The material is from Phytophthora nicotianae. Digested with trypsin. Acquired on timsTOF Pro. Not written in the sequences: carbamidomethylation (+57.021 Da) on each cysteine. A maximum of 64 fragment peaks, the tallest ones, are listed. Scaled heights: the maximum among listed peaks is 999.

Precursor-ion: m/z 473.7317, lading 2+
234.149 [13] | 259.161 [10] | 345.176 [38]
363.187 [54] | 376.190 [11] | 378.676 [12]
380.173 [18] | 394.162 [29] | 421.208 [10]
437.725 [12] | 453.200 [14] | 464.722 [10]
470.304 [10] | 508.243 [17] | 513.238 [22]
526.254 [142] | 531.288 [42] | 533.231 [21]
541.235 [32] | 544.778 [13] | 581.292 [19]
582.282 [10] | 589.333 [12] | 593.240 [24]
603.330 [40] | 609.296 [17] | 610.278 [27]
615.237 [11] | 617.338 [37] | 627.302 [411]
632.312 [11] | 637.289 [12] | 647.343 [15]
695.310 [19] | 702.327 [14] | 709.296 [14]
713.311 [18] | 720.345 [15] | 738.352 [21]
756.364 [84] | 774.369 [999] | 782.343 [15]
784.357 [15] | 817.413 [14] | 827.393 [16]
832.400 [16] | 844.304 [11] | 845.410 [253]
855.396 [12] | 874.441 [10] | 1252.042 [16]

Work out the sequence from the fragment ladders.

Charge 2+ and m/z 473.7317 put the neutral mass of the precursor at 945.449 Da.

y series, reading in from the C-terminus, initial value water plus a proton (19.018):
y2 234.149: +215.131 = a gap that could be K + S
y3 363.187: +129.038 = E
y4 526.254: +163.067 = Y
y5 627.302: +101.048 = T
y6 774.369: +147.067 = F
y7 845.410: +71.041 = A
What remains between the final y ion and the whole peptide (MH+)? 101.05 = T

Reading from the N-terminal end, the b series starts at a proton (1.007):
b? 421.208: +420.201 = a gap of unknown composition
b? 713.311: +292.103 = a gap that could be E + Y
Spacing between the final b ion and MH+ minus water: 215.13 = a gap that could be K + S

Partial sequence: TAFTYE[215.131].

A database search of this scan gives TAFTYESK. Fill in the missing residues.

215.131 = SK (calculated 215.127)
The peptide's calculated mass is 945.444 Da.

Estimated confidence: 99%
Annotation: y2 = 234.149, y3 = 363.187, y4 = 526.254, y5 = 627.302, y6 = 774.369, y7 = 845.410, b4 = 421.208, b6 = 713.311, y3-18 = 345.176, y4-18 = 508.243, y5-18 = 609.296, y5-17 = 610.278, y6-18 = 756.364, y6-18^2 = 378.676, y7-18 = 827.393, b6-18 = 695.310, b7-18 = 782.343, parent-18^2 = 464.722, int TYE = 394.162, int FTYE = 541.235